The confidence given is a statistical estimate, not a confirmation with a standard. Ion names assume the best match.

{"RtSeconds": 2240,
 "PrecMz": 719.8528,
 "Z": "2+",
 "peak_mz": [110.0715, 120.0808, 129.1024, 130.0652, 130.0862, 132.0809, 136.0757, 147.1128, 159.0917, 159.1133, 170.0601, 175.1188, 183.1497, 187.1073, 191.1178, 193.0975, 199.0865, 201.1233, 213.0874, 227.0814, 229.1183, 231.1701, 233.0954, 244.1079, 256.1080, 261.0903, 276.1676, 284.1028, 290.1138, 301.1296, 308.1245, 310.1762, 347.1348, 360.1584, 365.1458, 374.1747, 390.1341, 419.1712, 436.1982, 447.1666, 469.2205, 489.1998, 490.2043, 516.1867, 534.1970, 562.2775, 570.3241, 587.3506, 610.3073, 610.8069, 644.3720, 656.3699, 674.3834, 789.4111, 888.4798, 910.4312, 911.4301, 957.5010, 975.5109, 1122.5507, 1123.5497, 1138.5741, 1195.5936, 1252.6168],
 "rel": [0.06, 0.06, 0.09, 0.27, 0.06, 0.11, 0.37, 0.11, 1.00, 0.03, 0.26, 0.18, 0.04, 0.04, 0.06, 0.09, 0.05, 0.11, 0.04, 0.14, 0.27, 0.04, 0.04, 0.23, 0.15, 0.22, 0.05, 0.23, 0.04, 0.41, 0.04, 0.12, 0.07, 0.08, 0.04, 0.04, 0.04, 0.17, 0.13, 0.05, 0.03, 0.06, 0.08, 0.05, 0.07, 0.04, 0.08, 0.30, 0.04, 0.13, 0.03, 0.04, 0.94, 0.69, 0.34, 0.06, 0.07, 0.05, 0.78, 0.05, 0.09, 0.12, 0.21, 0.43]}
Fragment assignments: 136.0757 -> Y immonium, 159.0917 -> W immonium, 159.1133 -> int(SV-CO), 175.1188 -> y1, 187.1073 -> int(SV), 244.1079 -> b2, 276.1676 -> y2, 290.1138 -> int(GYS-H2O), 301.1296 -> b3, 308.1245 -> int(GYS), 365.1458 -> int(GGYS), 570.3241 -> y5-NH3, 587.3506 -> y5, 656.3699 -> y6-H2O, 674.3834 -> y6, 789.4111 -> y7, 888.4798 -> y8, 957.5010 -> y9-H2O, 975.5109 -> y9, 1138.5741 -> y10, 1195.5936 -> y11, 1252.6168 -> y12
Candidate peptides:
* WGGYSVDSPTLTR | 99%
Backbone bonds with an ion: 10 of 12
Protein: Cytochrome b (MT-CYB, P00156)
Position in protein: 165-177
Species: Homo sapiens

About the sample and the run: Organism(s): Homo sapiens. Sample conditions: clinical group: histologically normal; time: adult; material: heart; extract: basic reversed-phase peptide fractionation; method: basic reversed-phase fractionation, LTQ Orbitrap Velos; fraction: 10. The experiment used HCD for fragmentation.